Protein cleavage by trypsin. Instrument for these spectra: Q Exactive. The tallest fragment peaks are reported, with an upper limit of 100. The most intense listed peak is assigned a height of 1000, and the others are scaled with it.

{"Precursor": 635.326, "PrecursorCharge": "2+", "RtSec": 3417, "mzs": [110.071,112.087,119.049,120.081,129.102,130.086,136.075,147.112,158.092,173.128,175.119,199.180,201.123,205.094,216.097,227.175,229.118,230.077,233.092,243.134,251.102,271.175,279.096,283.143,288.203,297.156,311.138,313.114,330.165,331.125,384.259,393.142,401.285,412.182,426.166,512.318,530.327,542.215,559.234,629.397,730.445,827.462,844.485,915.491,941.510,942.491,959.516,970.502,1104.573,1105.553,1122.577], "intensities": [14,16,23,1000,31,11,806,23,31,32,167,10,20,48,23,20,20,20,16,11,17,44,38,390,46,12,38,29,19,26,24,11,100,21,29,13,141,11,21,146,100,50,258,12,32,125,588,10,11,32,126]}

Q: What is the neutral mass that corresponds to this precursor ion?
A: Using (m/z − 1.00728) × 2, the mass is 1268.637 Da.

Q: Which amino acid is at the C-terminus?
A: Arginine (R)

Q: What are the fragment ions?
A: 175.12 = y1 +R, 288.20 = y2 +L, 401.29 = y3 +L, 530.33 = y4 +E, 629.40 = y5 +V, 730.45 = y6 +T, 844.49 = y7 +N, 959.52 = y8 +D, 1122.58 = y9 +Y, 311.14 = b2 +FY, 426.17 = b3 +D, 158.09 = y1-NH3, 271.18 = y2-NH3, 384.26 = y3-NH3, 512.32 = y4-H2O, 827.46 = y7-NH3, 941.51 = y8-H2O, 942.49 = y8-NH3, 1104.57 = y9-H2O, 1105.55 = y9-NH3, 283.14 = a2, 173.13 = int TV-CO, 199.18 = int LL-CO, 201.12 = int TV, 216.10 = int NT, 227.18 = int LL, 229.12 = int VE, 230.08 = int DN, 243.13 = int EL, 251.10 = int YD-CO, 279.10 = int YD, 313.11 = int DNT-H2O, 330.17 = int TVE, 331.13 = int DNT, 393.14 = int YDN, 112.09 = Imm-R-NH3, 120.08 = Imm-F, 136.08 = Imm-Y

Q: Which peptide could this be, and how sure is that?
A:
- FYDNTVELLR 0.99

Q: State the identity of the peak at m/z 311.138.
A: Assignment for m/z 311.138: b2, i.e. the first 2 residues (FY), charge 1+.

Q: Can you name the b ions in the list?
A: b2 and b3.